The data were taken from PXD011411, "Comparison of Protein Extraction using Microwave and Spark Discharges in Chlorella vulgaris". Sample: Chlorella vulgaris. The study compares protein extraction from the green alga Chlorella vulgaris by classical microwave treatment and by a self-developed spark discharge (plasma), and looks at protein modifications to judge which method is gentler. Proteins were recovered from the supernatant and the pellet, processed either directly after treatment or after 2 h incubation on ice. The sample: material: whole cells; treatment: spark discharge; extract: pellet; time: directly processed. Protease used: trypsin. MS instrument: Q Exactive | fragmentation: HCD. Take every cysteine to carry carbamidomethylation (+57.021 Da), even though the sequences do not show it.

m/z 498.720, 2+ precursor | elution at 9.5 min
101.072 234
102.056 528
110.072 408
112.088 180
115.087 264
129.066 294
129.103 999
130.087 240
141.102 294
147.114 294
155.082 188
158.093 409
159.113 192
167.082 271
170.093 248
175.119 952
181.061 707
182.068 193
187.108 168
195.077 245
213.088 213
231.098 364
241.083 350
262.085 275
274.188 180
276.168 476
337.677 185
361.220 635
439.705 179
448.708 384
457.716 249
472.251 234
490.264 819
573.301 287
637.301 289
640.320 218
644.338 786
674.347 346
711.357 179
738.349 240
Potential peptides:
  EETM[+15.9949]ESVR (confidence 99%)
Modifications: oxidation on M4; Formula: C38H65N11O18S; Source protein: Uncharacterized protein (D9Q98_005143, A0A9D4TNQ8); Taxon: Chlorella vulgaris
Peak identities:
- a1, 102.056
- imm. R-NH3, 112.088
- y1-NH3, 158.093
- y1, 175.119
- a2, 231.098
- b2-H2O, 241.083
- y2, 274.188
- y3, 361.220
- y4-H2O, 472.251
- y4, 490.264
- y5-CH4SO, 573.301
- y5, 637.301
- y6-CH4SO, 674.347
- y6, 738.349